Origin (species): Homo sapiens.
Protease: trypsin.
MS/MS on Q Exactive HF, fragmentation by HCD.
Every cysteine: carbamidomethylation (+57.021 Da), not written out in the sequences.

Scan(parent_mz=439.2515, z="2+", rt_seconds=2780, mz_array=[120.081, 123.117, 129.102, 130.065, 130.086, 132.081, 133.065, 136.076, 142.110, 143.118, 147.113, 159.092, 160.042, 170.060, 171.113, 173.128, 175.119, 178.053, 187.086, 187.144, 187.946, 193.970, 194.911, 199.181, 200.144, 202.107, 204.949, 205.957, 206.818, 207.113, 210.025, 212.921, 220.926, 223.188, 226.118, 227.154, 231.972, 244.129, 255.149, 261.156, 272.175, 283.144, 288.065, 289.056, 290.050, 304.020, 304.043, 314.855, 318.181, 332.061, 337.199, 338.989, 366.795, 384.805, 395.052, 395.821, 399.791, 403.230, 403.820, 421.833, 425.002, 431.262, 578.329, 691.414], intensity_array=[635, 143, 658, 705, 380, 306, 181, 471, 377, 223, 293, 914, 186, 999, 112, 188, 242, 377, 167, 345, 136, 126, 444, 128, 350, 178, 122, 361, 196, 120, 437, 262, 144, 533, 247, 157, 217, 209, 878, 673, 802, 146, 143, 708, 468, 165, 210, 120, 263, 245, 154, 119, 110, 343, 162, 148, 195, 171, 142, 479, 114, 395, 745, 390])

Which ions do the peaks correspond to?
147.11 y1 +K; 261.16 y2 +N; 431.26 y4 +GI; 578.33 y5 +F; 691.41 y6 +L; 129.10 y1-H2O; 130.09 y1-NH3; 244.13 y2-NH3; 272.18 a2; 318.18 int(LFG); 120.08 imm(F); 159.09 imm(W)

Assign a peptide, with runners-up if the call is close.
{"WLFGINK": 0.99}

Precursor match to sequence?
The deviation from the calculated m/z of 439.2502 is +3.0 ppm.